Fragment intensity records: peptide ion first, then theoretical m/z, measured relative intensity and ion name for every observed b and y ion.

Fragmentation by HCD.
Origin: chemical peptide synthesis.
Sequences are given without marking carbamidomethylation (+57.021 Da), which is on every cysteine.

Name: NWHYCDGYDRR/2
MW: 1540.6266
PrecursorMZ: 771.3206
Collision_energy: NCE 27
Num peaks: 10
175.119 387 y1
331.220 999 y2
438.188 239 b3
601.252 179 b4
621.259 425 y9++
666.332 812 y5
714.299 136 y10++
876.309 984 b6
1211.421 620 b9
1367.522 259 b10

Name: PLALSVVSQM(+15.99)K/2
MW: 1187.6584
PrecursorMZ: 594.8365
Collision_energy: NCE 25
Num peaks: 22
147.113 47 y1
211.144 770 b2
282.181 896 b3
294.148 81 y2
395.265 480 b4
422.207 72 y3
454.250 6 y8++
482.297 191 b5
489.768 18 y9++
509.239 440 y4
546.310 27 y10++
581.366 159 b6
608.307 507 y5
680.434 166 b7
707.376 305 y6
767.466 29 b8
794.408 941 y7
895.525 16 b9
907.492 424 y8
978.529 999 y9
1042.560 27 b10
1091.613 149 y10

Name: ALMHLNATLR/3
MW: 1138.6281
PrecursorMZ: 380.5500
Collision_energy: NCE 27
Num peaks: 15
175.119 138 y1
185.128 114 b2
288.203 114 y2
389.251 173 y3
412.741 967 y7++
453.228 33 b4
460.288 178 y4
478.261 568 y8++
534.803 201 y9++
566.312 21 b5
574.331 512 y5
680.355 55 b6
687.415 999 y6
751.392 18 b7
824.474 189 y7

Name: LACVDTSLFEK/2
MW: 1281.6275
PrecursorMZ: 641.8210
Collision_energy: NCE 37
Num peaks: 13
147.113 235 y1
185.128 412 b2
276.155 278 y2
345.159 439 b3
423.224 693 y3
536.308 222 y4
549.760 36 y9++
623.340 229 y5
724.388 392 y6
839.415 999 y7
938.483 371 y8
1098.514 217 y9
1169.551 115 y10

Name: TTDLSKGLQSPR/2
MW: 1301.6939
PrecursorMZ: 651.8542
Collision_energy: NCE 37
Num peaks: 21
175.119 207 y1
203.103 157 b2
272.172 118 y2
318.130 494 b3
329.188 48 y6++
359.204 128 y3
393.235 100 y7++
431.214 20 b4
436.751 121 y8++
487.262 160 y4
493.293 88 y9++
518.246 30 b5
550.807 121 y10++
600.346 312 y5
601.330 118 y11++
657.368 999 y6
703.362 17 b7
785.463 393 y7
872.495 690 y8
985.579 160 y9
1100.606 261 y10

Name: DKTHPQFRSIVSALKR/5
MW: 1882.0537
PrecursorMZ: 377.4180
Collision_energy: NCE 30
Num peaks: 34
152.111 10 y2++
175.119 477 y1
208.653 137 y3++
241.622 96 b4++
244.129 51 b2
244.171 85 y4++
287.687 137 y5++
303.214 799 y2
337.221 115 y6++
337.510 10 b8+++
345.177 48 b3
354.177 20 b6++
366.521 34 b9+++
392.912 138 y10+++
404.216 103 b10+++
416.298 458 y3
435.598 173 y11+++
437.239 126 b11+++
466.249 111 b12+++
467.949 999 y12+++
482.236 230 b4
487.335 230 y4
513.635 86 y13+++
547.318 19 y14+++
549.278 40 b9++
574.367 550 y5
588.864 273 y10++
605.820 107 b10++
652.893 360 y11++
655.354 106 b11++
673.436 96 y6
698.870 110 b12++
701.420 132 y12++
873.552 14 y8

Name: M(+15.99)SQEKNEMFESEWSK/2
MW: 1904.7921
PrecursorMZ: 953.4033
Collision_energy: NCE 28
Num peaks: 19
147.113 195 y1
234.145 897 y2
363.133 399 b3
420.224 915 y3
492.176 515 b4
549.267 250 y4
636.299 625 y5
836.370 214 y13++
836.835 233 b13++
863.356 251 b7
879.886 289 y14++
880.351 245 b14++
912.410 967 y7
994.397 349 b8
1043.450 495 y8
1172.493 218 y9
1286.536 999 y10
1486.583 609 b12
1543.673 316 y12